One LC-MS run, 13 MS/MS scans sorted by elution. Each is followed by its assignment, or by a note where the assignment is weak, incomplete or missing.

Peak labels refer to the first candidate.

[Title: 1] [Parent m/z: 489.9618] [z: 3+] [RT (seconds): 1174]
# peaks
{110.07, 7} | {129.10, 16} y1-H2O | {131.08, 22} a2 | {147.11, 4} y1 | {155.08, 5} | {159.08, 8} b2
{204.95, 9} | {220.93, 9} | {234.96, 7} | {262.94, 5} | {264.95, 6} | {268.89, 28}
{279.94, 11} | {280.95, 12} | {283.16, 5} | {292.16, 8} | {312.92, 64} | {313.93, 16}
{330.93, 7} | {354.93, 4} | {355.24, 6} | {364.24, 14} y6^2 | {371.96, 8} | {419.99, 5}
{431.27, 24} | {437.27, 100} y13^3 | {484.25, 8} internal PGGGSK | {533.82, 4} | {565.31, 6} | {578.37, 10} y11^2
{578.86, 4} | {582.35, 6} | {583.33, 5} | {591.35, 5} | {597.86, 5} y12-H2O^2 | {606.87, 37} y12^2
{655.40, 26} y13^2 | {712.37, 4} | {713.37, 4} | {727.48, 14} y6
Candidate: SAPGGGSKVPQKKVK
Est. probability: 90%
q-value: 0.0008
From protein: Nucleophosmin (NPM1, P06748)

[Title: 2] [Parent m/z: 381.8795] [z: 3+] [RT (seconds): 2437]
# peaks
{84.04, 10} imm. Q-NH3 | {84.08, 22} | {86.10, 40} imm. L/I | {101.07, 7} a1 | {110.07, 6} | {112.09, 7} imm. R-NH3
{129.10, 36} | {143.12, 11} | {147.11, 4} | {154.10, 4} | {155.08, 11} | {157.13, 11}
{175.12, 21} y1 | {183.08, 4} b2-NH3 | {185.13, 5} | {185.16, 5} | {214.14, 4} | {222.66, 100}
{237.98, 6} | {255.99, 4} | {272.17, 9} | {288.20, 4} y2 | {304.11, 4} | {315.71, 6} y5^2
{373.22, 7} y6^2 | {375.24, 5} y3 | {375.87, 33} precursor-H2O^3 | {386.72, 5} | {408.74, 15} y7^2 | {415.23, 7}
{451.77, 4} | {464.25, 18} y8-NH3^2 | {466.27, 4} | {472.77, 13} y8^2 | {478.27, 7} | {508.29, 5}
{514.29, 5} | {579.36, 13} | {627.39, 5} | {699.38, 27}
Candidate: QAQADRVSLR
Est. probability: 99%
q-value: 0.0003
From protein: HLA class I histocompatibility antigen, C alpha chain (HLA-C, P10321)

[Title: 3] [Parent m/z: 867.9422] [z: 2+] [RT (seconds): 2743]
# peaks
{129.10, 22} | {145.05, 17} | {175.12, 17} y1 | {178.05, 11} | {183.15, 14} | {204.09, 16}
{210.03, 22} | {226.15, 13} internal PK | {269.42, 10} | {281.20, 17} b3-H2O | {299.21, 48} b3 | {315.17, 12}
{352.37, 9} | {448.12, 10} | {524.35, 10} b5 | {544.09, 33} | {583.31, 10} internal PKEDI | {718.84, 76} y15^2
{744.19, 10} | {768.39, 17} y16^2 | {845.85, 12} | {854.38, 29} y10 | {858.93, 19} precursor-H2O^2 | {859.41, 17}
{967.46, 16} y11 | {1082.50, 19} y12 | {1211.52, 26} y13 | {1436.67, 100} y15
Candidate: KAVPKEDIYSGGGGGGSR
Est. probability: 90%
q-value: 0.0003
From protein: Heterogeneous nuclear ribonucleoprotein A0 (HNRNPA0, Q13151)

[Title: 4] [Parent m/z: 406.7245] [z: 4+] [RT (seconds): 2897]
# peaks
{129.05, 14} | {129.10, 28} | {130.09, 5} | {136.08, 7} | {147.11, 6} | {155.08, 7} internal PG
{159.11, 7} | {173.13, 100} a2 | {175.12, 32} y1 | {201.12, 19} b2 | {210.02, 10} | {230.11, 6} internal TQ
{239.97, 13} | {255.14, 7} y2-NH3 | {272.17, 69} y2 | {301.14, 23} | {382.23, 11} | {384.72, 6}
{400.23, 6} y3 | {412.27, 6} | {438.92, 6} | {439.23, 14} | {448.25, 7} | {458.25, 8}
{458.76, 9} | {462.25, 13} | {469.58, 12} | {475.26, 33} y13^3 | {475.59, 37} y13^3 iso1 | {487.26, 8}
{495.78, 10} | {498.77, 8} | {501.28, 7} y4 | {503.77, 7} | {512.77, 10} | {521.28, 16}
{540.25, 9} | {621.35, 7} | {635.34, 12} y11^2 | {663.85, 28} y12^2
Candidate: SLPGPKRGVAC[+57.0215]TQPR
Est. probability: 99%
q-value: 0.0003

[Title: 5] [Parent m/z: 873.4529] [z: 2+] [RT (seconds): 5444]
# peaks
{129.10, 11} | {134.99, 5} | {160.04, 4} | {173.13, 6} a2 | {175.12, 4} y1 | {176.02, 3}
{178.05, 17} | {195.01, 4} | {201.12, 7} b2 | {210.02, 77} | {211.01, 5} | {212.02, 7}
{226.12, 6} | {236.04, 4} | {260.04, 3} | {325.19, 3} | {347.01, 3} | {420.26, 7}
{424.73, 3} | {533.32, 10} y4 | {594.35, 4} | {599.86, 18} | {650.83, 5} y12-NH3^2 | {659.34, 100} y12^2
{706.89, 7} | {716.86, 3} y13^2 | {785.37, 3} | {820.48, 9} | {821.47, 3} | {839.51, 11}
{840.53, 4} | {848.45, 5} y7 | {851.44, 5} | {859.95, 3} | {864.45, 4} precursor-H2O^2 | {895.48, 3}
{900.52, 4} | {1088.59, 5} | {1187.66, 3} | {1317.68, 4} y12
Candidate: TVLDPVTGDLSDTRTR
Est. probability: 90%
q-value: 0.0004

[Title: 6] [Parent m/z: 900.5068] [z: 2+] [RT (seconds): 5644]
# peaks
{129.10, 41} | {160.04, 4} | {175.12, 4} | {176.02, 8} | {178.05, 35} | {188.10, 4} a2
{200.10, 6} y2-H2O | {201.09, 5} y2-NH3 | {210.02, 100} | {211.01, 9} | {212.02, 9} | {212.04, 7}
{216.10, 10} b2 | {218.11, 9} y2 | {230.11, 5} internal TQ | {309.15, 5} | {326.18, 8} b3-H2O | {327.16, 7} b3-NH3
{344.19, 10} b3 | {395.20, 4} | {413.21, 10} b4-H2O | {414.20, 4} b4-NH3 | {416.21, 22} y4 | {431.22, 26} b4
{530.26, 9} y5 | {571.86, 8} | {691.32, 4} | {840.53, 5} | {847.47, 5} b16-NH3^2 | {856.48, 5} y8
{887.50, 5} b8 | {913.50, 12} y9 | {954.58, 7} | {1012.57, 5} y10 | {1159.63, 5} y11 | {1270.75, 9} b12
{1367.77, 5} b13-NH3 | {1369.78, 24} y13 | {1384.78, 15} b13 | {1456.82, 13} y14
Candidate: NTKSPLFVGKVVNPTQA
Est. probability: 99%
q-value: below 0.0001
From protein: Alpha-1-antiproteinase (SERPINA1, P34955)

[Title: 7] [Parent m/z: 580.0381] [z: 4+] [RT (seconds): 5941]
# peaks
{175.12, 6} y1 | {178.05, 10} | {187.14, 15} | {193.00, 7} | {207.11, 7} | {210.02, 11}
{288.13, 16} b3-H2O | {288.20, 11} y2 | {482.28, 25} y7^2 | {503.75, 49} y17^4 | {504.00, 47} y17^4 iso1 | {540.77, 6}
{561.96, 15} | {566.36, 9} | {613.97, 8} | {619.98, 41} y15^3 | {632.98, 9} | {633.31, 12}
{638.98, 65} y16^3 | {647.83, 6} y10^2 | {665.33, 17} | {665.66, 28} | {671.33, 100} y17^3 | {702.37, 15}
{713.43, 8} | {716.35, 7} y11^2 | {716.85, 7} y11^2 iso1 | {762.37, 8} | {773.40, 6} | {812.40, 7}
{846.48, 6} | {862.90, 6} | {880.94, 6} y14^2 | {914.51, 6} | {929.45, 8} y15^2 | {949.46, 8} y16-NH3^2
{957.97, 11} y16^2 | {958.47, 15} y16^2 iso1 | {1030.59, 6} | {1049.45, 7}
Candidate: ASFPGPSELHSEDSRFRELR
Est. probability: 90%
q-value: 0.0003
From protein: Growth/differentiation factor 15 (GDF15, Q99988)

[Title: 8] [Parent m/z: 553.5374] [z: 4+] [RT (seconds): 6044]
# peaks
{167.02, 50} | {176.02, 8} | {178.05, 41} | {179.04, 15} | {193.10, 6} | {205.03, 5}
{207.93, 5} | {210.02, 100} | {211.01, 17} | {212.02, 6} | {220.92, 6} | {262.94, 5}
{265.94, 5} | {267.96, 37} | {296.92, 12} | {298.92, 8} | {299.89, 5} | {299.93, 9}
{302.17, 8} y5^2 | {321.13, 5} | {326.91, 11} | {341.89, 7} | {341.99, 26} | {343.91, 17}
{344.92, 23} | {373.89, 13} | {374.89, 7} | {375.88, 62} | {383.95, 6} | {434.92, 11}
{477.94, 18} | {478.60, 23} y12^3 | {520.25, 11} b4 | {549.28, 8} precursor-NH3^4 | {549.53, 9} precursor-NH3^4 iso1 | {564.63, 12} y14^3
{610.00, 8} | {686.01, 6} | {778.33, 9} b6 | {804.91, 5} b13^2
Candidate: RFTDEESRVFLLDRGNTR
Est. probability: 60%

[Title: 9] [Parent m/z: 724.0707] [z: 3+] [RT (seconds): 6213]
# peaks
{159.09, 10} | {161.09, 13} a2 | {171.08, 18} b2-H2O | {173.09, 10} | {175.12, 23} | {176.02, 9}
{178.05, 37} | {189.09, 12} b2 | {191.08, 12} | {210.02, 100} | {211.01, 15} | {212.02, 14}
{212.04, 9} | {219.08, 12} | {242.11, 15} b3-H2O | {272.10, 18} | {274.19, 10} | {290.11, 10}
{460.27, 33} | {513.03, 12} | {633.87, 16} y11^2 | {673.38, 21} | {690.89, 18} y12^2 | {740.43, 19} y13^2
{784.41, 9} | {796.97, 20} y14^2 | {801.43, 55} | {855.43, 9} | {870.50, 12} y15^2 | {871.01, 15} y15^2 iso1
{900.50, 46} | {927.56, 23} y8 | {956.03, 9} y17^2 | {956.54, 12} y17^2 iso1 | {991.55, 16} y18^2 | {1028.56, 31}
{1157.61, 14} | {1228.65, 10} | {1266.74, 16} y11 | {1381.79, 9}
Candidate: STAGNFLVNPLEPKNAEKLK
Est. probability: 90%
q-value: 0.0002
From protein: SRSF protein kinase 1 (SRPK1, Q96SB4)

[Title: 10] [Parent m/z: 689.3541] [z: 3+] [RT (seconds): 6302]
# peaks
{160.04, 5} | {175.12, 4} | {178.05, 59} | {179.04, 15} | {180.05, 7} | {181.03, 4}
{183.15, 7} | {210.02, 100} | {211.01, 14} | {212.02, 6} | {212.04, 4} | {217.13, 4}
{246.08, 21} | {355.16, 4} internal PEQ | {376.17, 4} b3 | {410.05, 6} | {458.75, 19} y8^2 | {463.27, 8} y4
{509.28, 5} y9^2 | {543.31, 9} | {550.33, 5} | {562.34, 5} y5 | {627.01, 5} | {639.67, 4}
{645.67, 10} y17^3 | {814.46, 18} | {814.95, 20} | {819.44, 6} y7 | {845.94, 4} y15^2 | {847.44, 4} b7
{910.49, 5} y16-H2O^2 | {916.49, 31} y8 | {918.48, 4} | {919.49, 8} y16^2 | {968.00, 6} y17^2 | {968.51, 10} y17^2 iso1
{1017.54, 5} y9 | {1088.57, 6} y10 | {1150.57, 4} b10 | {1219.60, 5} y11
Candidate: MPFTEKIMATPEQVGKMK
Est. probability: 99%
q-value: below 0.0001
From protein: X-ray repair cross-complementing protein 6 (XRCC6, P12956)

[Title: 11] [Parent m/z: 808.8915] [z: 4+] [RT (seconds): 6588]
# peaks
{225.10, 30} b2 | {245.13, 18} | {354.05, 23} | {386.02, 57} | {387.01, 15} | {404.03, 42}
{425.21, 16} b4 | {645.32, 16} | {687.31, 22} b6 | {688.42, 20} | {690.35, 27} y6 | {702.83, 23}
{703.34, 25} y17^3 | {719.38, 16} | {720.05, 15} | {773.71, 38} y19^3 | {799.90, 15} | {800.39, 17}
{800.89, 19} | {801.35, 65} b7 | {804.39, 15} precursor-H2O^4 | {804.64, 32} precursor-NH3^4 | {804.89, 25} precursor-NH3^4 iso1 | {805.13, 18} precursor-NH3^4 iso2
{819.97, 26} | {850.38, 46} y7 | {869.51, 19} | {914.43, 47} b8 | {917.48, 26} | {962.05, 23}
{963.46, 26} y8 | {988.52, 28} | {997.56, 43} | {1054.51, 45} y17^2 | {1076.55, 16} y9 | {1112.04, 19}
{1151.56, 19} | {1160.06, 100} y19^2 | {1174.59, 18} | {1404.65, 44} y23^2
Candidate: HSTVFDNLPNPEDRKNYELLC[+57.0215]GDNTRK
Est. probability: 90%
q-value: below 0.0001
From protein: Serotransferrin (TF, Q29443)

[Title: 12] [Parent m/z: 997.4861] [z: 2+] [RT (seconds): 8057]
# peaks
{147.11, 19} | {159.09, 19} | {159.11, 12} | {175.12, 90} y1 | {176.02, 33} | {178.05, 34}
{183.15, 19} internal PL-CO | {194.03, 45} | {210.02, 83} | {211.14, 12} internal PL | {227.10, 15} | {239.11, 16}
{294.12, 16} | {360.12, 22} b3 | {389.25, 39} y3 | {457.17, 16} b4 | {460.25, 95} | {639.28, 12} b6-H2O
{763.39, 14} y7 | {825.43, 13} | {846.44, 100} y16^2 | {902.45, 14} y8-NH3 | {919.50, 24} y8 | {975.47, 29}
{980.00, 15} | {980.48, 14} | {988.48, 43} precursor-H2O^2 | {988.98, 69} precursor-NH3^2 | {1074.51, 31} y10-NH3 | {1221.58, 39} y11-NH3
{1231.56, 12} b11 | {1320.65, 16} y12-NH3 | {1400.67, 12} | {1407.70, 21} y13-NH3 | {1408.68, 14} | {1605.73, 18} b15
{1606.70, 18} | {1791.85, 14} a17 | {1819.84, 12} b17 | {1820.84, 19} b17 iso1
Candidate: [+42.0106]-MEGPLSVFGDRSTGETIR
Est. probability: 90%
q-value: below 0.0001
From protein: T-complex protein 1 subunit alpha (TCP1, P17987)

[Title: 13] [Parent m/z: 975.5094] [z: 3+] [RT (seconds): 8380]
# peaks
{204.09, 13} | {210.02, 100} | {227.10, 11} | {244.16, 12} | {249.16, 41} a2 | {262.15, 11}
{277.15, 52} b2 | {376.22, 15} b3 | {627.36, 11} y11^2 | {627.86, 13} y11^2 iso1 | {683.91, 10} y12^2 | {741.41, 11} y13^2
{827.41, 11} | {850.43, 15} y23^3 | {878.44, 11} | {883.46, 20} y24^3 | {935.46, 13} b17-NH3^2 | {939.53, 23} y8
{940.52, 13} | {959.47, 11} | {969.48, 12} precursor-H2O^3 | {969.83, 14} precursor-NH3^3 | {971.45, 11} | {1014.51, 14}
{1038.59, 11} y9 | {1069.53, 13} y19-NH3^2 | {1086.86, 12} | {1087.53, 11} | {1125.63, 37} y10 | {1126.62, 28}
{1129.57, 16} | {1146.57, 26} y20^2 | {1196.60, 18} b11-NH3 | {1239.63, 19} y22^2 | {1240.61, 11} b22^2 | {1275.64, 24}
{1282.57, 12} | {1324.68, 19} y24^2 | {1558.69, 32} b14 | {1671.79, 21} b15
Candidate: IYVASVHQDLSDDDIKSVFEAFGKIK
Est. probability: 90%
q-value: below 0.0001

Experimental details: Organisms in this study: Homo sapiens and Mus musculus. Protein cleavage by trypsin. These spectra were measured on Q Exactive.